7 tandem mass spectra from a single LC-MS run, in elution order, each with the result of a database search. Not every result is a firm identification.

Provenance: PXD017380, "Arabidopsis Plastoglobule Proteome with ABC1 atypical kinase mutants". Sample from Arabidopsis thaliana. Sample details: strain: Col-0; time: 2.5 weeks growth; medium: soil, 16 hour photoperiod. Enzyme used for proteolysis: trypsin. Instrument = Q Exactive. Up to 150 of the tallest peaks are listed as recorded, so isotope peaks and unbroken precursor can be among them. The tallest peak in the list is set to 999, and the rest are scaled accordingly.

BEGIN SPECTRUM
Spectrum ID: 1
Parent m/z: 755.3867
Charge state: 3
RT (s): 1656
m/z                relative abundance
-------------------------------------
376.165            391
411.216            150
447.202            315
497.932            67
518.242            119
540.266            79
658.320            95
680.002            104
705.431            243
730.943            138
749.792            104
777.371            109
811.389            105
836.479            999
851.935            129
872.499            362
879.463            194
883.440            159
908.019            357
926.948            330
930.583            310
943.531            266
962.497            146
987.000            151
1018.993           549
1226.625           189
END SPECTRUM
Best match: VKPSSPAELESLM(ox)GPK(cam)EYTK
Chance of being right: 35%
Not ruled out: something else [65%]
Peak labels: y3 (411.22) | y4 (540.27) | y7 (879.46) | y15++ (883.44) | y16++ (926.95) | y8-CH4SO (962.50) | y18-CH4SO++ (987.00) | y18++ (1018.99) | y10 (1226.63)

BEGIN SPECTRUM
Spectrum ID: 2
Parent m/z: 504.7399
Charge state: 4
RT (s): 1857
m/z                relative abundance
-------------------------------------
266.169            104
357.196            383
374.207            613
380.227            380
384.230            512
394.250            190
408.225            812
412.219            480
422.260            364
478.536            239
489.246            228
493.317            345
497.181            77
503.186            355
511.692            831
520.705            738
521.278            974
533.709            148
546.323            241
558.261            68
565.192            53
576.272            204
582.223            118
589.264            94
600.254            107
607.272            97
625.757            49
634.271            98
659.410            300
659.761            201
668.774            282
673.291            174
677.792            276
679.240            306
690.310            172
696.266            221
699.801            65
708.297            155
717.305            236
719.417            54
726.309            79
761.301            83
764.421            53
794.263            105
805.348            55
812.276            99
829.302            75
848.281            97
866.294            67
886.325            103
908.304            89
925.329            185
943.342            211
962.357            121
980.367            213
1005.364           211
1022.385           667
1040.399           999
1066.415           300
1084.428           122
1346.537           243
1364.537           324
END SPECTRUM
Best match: VGGPPLPSGGLPGTDNSDQAR plus an aluminium ion in place of three protons (+23.958 Da), site not determined
Chance of being right: 40%
Not ruled out: something else [60%]
Peak labels: a5 (380.23) | b5 (408.23) | y4 (489.25) | y10-H2O++ (533.71) | y5-H2O (558.26) | y5 (576.27) | y6-NH3 (673.29) | y6 (690.31) | y14++ (699.80) | y7-NH3 (812.28) | y7 (829.30) | y10-H2O (1066.42) | y10 (1084.43)

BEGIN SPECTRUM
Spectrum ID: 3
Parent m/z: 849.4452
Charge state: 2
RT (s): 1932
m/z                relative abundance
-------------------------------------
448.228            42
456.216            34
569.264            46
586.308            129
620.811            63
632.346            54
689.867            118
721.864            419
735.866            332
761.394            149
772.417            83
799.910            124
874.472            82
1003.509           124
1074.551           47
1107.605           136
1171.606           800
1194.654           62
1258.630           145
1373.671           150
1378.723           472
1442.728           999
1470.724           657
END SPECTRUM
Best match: VK(fo)PSSPAELEALM(ox)GPK
Chance of being right: 40%
Not ruled out: VKPS(fo)SPAELEALM(ox)GPK [35%]; VKPSS(fo)PAELEALM(ox)GPK [5%]; something else [20%]
Peak labels (best match): y4 (448.23) | y11++ (586.31) | y12-H2O++ (620.81) | y6 (632.35) | y14-CH4SO++ (689.87) | y14++ (721.86) | y7 (761.39) | y15++ (799.91) | y8 (874.47) | y9 (1003.51) | y10 (1074.55) | y11-CH4SO (1107.61) | y11 (1171.61) | y12 (1258.63) | y14-CH4SO (1378.72) | y14 (1442.73)

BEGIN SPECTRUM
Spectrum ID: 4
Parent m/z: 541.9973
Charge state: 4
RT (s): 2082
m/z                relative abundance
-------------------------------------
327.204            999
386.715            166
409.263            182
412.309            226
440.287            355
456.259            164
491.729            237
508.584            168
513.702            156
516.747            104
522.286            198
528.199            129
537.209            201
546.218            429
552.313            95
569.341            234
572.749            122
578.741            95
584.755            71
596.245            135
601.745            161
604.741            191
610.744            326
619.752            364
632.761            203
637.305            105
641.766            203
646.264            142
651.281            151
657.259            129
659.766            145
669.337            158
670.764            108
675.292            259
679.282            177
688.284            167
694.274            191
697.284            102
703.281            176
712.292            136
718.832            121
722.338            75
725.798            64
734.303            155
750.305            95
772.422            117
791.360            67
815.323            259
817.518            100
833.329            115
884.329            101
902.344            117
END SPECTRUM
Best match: VLNLEEGGAFTNSSAEDM(ox)LK with an aluminium ion in place of three protons (+23.958 Da); the site is not settled
Chance of being right: 40%
Not ruled out: something else [60%]
Peak labels: b3 (327.20) | b4 (440.29) | y4 (546.22) | y11-H2O++ (632.76) | y11++ (641.77) | y13-NH3++ (697.28) | y14-NH3++ (725.80) | y14++ (734.30) | y7-H2O (815.32) | y7 (833.33) | y8-H2O (902.34)

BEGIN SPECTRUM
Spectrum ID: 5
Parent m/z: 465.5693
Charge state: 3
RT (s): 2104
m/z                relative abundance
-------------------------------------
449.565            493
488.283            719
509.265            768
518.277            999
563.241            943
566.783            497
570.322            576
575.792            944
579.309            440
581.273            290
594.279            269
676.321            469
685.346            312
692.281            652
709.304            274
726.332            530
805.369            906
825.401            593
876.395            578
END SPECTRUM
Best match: MIDPIVNELAQK + an aluminium ion in place of three protons (+23.958 Da) (site open)
Chance of being right: 40%
Not ruled out: something else [60%]
Peak labels: y9-H2O++ (509.27) | y9++ (518.28) | y10-H2O++ (566.78) | y10++ (575.79) | y5-H2O (594.28) | y6-NH3 (709.30) | y6 (726.33) | y7 (825.40)

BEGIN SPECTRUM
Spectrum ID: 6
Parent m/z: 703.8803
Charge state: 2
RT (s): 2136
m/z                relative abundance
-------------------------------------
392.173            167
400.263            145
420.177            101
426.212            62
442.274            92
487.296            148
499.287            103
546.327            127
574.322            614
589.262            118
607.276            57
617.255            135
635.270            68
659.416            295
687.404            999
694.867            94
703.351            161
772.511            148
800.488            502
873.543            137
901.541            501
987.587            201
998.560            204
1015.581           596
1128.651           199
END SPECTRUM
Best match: YDLNTIISSK(fo)PK
Chance of being right: 75%
Not ruled out: YDLNTIISS(fo)KPK [10%]; something else [15%]
Peak labels (best match): y3 (400.26) | y8-H2O++ (442.27) | y4 (487.30) | y9-H2O++ (499.29) | y5 (574.32) | b5-H2O (589.26) | b5 (607.28) | y6 (687.40) | precursor-H2O++ (694.87) | y7 (800.49) | y8 (901.54) | y9-NH3 (998.56) | y9 (1015.58) | y10 (1128.65)

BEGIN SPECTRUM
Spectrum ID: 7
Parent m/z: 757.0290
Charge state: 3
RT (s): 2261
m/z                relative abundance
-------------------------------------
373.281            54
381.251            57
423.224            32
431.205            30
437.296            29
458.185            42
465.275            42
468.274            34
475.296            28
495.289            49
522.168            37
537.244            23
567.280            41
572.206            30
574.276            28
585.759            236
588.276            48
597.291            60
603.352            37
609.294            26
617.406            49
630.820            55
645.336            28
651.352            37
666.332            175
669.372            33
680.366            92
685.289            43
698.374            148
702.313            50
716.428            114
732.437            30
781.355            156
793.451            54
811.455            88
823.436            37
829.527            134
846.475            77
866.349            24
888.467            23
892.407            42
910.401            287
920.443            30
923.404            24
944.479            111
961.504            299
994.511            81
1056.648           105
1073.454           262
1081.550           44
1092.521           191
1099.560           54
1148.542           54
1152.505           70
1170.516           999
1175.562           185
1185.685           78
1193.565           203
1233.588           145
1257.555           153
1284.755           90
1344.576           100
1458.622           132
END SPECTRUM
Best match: LTESPGLINSSPYEDGWM(diox)IK
Chance of being right: 70%
Not ruled out: LTESPGLINSSPYEDGW(diox)MIK [20%]
Peak labels (best match): PGLI internal (381.25) | y3 (423.22) | b4 (431.21) | PGLIN internal (495.29) | DGWM(diox) internal (522.17) | y8++ (537.24) | b6-H2O (567.28) | y9++ (585.76) | y5 (666.33) | b7-H2O (680.37) | b7 (698.37) | y6 (781.36) | b8-H2O (793.45) | b8 (811.46) | y7 (910.40) | b10-H2O (994.51) | y8 (1073.45) | b11-H2O (1081.55) | b11 (1099.56) | y9-H2O (1152.51) | y9 (1170.52) | y10 (1257.56) | y11 (1344.58) | y12 (1458.62)